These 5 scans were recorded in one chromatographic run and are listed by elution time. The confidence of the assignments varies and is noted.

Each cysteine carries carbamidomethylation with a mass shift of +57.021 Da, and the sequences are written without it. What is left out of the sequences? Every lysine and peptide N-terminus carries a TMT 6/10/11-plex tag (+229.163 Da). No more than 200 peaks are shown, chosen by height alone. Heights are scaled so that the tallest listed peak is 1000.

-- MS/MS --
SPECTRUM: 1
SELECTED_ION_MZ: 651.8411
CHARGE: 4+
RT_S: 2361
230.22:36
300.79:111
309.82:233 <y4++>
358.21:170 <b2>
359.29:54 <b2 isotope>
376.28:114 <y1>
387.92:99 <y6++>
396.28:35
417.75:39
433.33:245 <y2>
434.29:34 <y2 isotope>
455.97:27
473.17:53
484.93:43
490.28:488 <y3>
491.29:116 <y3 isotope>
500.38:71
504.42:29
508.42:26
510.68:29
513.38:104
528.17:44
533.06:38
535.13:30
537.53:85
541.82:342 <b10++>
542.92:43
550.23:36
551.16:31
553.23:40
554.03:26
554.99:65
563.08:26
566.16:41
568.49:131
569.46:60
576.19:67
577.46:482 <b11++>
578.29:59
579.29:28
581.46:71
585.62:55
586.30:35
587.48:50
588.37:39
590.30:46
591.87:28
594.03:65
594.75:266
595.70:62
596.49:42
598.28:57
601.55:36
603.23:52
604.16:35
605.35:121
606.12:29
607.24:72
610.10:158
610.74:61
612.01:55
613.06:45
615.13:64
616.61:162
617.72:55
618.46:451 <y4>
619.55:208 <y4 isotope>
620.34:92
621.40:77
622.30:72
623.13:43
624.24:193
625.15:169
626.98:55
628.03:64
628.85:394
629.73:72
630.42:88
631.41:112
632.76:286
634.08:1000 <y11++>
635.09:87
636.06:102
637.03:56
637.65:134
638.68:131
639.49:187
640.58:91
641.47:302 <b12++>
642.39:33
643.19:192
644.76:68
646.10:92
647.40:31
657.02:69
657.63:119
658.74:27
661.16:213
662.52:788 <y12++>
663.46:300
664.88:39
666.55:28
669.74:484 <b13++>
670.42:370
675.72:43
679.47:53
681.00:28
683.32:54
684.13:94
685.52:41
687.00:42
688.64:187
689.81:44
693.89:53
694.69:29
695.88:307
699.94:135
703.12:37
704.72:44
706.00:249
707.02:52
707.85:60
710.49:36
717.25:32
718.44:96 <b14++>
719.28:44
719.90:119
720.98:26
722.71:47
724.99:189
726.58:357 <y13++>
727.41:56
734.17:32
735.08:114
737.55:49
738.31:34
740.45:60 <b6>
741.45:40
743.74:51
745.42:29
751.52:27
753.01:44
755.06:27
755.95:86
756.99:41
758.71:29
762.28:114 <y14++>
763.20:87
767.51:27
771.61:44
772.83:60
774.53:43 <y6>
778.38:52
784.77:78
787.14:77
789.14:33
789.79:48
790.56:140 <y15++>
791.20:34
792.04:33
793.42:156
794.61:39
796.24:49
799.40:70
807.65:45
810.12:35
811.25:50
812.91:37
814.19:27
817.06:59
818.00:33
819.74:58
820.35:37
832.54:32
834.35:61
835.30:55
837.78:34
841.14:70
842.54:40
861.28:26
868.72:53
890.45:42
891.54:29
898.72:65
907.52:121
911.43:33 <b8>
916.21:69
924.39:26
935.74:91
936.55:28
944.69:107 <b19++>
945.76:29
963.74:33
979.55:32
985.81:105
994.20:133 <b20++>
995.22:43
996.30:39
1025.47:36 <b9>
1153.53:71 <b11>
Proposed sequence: GAP(ox)GPDGNNGAQGPP(ox)GPQGVQGGK
Posterior probability: 0.65
Alternative assignments: nothing close

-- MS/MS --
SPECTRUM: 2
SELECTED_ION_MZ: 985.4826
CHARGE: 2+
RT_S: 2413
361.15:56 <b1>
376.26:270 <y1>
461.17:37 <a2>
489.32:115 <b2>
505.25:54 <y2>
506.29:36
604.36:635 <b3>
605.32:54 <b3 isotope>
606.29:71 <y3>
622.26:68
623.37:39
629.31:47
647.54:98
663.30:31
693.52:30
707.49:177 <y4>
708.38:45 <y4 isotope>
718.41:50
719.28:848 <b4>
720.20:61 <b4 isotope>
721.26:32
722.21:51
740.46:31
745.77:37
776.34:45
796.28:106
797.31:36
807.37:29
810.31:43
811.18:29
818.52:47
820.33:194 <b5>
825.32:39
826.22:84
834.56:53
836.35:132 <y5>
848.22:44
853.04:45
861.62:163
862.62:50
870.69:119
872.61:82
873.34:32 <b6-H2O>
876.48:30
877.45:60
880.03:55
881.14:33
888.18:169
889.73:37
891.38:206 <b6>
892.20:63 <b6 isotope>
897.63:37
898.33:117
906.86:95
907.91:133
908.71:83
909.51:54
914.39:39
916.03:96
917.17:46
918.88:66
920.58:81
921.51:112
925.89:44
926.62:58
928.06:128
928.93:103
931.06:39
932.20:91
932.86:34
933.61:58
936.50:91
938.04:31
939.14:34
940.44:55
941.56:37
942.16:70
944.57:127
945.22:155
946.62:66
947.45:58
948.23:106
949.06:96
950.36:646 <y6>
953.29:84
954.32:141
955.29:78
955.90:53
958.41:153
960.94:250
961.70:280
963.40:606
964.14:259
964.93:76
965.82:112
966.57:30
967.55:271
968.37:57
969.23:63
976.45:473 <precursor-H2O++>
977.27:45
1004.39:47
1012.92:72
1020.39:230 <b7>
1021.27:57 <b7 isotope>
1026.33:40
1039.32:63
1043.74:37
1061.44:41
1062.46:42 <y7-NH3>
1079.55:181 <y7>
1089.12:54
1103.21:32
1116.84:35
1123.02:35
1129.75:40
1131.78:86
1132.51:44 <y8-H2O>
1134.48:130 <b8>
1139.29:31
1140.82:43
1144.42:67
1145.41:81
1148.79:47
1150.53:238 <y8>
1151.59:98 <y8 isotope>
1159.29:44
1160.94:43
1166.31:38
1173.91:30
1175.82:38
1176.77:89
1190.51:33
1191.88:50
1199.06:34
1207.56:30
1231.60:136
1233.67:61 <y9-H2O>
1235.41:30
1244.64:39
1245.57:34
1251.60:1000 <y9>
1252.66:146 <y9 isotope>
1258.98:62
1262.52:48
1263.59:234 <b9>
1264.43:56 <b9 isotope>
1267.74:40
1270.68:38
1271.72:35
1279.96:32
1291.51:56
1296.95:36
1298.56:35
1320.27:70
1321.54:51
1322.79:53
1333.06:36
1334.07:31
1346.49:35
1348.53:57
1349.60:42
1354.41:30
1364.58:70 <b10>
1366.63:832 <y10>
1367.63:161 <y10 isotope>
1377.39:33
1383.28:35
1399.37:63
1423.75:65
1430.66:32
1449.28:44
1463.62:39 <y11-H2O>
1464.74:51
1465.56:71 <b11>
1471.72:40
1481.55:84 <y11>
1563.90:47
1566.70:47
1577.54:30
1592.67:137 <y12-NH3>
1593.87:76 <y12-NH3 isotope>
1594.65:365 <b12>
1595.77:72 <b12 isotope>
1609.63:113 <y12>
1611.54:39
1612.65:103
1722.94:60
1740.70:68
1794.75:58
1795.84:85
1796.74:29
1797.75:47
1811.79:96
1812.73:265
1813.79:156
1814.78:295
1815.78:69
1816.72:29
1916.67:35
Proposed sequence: MQN(deam)DTAENETTEK
Posterior probability: 0.98
Alternative assignments: nothing close

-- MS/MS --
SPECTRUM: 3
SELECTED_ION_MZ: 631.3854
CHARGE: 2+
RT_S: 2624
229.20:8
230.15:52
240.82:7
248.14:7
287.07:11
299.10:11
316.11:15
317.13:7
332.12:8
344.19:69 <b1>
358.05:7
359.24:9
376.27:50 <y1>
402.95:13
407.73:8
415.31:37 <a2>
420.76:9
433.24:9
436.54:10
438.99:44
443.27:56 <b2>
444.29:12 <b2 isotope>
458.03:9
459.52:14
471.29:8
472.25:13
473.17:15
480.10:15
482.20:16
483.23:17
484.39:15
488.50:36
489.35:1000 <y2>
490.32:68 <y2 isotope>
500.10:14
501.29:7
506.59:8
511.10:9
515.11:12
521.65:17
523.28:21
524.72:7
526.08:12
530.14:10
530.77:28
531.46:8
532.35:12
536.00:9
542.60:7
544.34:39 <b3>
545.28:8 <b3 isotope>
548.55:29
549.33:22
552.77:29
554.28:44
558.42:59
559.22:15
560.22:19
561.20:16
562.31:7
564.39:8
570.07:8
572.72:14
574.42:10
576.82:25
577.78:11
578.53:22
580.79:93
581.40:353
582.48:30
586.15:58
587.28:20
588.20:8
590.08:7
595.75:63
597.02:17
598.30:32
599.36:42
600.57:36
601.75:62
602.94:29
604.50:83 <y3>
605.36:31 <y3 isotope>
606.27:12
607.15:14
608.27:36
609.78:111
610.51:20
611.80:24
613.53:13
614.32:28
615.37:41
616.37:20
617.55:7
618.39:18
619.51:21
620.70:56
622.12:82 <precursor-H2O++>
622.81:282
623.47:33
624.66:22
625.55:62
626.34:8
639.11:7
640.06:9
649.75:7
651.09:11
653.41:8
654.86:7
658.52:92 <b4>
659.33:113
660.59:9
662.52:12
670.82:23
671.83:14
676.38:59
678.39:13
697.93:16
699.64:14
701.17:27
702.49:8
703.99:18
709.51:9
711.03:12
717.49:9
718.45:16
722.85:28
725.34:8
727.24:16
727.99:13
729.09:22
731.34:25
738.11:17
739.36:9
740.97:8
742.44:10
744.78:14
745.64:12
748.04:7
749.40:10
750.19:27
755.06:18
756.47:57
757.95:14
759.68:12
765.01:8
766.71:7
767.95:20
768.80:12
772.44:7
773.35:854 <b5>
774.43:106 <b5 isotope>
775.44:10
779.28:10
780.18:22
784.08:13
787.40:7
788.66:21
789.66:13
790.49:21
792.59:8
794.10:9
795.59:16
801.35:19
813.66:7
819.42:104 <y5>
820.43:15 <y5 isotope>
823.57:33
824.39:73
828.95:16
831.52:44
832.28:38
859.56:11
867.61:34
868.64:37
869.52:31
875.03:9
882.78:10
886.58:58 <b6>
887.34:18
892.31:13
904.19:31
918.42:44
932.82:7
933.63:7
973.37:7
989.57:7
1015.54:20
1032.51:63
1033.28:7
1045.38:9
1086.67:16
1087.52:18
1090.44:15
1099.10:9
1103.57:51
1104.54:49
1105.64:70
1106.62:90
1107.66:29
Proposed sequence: NVTNN(deam)LK
Posterior probability: 0.98
Alternative assignments: nothing close

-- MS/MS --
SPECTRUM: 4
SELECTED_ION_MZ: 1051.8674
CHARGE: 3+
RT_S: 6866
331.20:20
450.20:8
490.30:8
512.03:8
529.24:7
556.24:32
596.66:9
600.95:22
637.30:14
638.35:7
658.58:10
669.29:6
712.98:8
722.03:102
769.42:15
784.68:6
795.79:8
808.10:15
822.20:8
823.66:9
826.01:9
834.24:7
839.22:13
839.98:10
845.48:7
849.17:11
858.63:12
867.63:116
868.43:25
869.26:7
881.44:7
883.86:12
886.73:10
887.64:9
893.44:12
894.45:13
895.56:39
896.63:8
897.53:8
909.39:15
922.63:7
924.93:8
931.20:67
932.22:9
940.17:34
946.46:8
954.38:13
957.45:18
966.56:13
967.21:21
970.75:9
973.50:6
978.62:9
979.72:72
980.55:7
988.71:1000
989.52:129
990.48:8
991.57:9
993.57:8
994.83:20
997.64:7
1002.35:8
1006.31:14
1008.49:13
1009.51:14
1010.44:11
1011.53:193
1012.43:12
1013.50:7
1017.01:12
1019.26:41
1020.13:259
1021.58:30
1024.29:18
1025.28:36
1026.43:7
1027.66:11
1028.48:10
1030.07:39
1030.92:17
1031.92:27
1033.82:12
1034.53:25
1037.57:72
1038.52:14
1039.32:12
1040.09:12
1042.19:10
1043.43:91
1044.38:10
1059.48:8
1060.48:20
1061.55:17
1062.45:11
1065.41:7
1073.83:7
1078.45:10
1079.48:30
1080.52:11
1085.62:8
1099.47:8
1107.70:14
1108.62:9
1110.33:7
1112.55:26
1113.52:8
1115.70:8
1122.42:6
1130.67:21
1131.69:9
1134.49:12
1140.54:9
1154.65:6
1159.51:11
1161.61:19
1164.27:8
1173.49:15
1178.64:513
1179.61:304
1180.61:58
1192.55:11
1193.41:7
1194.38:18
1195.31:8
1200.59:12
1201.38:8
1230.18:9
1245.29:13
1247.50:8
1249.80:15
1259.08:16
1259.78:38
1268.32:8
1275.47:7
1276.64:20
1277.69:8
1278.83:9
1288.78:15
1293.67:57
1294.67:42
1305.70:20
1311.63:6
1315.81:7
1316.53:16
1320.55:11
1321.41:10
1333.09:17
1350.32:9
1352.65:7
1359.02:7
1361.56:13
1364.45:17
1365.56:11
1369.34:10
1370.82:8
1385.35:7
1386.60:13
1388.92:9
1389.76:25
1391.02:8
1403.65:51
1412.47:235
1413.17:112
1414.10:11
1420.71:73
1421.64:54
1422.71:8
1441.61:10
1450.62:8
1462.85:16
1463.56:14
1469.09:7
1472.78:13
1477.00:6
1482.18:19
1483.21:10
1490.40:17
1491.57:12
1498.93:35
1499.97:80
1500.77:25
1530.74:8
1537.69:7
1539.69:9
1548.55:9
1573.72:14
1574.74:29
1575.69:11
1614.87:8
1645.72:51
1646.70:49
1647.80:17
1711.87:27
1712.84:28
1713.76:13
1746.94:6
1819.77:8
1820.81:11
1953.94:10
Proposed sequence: unknown

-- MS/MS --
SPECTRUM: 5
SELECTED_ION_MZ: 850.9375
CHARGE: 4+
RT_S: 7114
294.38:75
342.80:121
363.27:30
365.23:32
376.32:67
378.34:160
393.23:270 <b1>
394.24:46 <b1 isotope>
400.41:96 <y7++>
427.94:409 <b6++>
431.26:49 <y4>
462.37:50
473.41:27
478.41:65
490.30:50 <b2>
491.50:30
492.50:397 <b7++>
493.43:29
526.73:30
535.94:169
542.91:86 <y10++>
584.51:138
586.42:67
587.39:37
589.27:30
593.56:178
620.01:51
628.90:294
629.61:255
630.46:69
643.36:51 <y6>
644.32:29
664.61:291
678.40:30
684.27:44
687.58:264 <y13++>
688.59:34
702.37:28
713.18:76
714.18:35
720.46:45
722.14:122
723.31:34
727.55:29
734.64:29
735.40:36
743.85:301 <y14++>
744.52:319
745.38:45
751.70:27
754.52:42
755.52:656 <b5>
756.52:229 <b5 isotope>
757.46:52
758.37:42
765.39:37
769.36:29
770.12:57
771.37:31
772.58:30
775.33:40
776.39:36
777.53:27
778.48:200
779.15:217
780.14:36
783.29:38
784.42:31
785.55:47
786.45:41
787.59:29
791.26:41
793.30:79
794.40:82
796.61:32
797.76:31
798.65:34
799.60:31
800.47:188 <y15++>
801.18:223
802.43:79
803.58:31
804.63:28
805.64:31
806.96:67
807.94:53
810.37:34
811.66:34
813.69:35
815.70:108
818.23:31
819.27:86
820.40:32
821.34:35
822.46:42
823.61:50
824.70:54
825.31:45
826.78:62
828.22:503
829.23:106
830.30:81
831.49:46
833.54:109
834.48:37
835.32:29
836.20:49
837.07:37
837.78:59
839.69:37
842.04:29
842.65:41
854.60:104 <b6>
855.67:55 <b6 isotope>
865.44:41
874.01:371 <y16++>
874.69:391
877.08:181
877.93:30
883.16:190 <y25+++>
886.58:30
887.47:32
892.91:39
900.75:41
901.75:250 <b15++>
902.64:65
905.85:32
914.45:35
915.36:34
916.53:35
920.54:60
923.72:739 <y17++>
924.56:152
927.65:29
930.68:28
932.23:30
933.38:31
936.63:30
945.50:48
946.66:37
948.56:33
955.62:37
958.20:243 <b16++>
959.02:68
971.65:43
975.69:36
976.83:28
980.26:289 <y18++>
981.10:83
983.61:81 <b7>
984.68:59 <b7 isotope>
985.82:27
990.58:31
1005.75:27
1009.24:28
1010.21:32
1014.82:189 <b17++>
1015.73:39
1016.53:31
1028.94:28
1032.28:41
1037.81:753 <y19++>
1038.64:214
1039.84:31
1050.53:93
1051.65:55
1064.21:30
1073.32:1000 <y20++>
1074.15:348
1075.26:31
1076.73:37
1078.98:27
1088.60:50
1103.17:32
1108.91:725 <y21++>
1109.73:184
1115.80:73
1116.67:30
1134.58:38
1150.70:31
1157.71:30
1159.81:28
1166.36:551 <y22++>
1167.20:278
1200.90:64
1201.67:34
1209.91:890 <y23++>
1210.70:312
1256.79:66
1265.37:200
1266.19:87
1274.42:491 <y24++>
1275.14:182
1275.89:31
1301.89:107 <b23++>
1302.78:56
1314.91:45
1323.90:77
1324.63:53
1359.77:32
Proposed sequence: YPPPAVESDAADIVFLIDSSEGVRPDGFAH
Posterior probability: 0.99
Alternative assignments: nothing close

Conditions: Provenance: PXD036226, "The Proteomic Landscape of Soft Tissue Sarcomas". The sample originates from Homo sapiens. Sample conditions: material: formalin-fixed paraffin-embedded tumour tissue; clinical group: soft tissue sarcoma; mixed: 10 sarcoma patient samples plus pooled reference; fraction: high-pH fraction 04. Protease: trypsin. The instrument was Orbitrap Fusion Lumos, and the fragmentation method was CID. Fragment masses are of low resolution, good to about 0.5 m/z.